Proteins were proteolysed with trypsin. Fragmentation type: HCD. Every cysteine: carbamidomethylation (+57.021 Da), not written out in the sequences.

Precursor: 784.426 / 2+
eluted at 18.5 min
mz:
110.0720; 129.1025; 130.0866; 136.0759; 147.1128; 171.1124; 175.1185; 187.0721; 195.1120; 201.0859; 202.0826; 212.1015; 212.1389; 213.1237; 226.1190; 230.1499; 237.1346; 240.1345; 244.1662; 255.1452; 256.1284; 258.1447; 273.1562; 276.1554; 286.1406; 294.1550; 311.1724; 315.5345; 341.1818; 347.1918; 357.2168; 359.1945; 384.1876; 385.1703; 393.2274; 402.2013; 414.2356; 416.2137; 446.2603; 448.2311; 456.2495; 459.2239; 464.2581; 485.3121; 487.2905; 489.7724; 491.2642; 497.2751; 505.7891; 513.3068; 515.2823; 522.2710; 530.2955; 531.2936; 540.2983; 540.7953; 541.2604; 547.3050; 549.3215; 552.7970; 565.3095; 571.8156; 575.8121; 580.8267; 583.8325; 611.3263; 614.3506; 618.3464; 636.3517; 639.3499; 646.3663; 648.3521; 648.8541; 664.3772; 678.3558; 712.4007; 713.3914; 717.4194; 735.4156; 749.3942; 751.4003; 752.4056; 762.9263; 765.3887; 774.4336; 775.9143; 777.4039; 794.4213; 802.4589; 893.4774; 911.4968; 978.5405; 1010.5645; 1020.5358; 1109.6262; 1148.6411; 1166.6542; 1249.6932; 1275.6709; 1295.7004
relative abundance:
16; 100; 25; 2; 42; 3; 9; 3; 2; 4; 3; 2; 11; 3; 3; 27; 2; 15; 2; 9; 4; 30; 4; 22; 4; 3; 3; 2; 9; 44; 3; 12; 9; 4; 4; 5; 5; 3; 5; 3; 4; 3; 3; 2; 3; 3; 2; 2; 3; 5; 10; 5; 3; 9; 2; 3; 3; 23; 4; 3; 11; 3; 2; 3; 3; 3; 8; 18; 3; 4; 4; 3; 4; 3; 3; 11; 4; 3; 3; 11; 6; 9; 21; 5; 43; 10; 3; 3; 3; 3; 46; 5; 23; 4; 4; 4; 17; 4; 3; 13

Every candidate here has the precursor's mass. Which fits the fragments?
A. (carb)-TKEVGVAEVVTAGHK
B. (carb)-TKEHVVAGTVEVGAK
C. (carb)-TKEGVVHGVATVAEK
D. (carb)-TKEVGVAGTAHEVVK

Final answer: C, (carb)-TKEGVVHGVATVAEK.

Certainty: secure
Ions assigned:
m/z 110.0720: immonium H
m/z 129.1025: y1-H2O+
m/z 130.0866: y1-NH3+
m/z 147.1128: y1+
m/z 171.1124: int VA
m/z 187.0721: int EG
m/z 201.0859: int AE
m/z 237.1346: int VH
m/z 255.1452: b2-H2O+
m/z 256.1284: b2-NH3+
m/z 258.1447: y2-H2O+
m/z 273.1562: b2+
m/z 276.1554: y2+
m/z 286.1406: int EGV
m/z 294.1550: int VHG
m/z 347.1918: y3+
m/z 384.1876: b3-H2O+
m/z 385.1703: b3-NH3+
m/z 393.2274: int GVVH
m/z 402.2013: b3+
m/z 414.2356: int KEGV
m/z 446.2603: y4+
m/z 456.2495: y9++
m/z 459.2239: b4+
m/z 497.2751: y10-NH3++
m/z 505.7891: y10++
m/z 541.2604: b5-NH3+
m/z 547.3050: y5+
m/z 552.7970: b11-H2O++
m/z 583.8325: y12++
m/z 611.3263: b12++
m/z 618.3464: y6+
m/z 639.3499: b6-H2O+
m/z 648.3521: y13++
m/z 648.8541: y13++ M+1
m/z 712.4007: y14++
m/z 717.4194: y7+
m/z 774.4336: y8+
m/z 775.9143: p-NH3++
m/z 777.4039: b7-NH3+
m/z 794.4213: b7+
m/z 893.4774: y9-H2O+
m/z 911.4968: y9+
m/z 1010.5645: y10+
m/z 1109.6262: y11+
m/z 1148.6411: y12-H2O+
m/z 1166.6542: y12+
m/z 1275.6709: b13-NH3+
m/z 1295.7004: y13+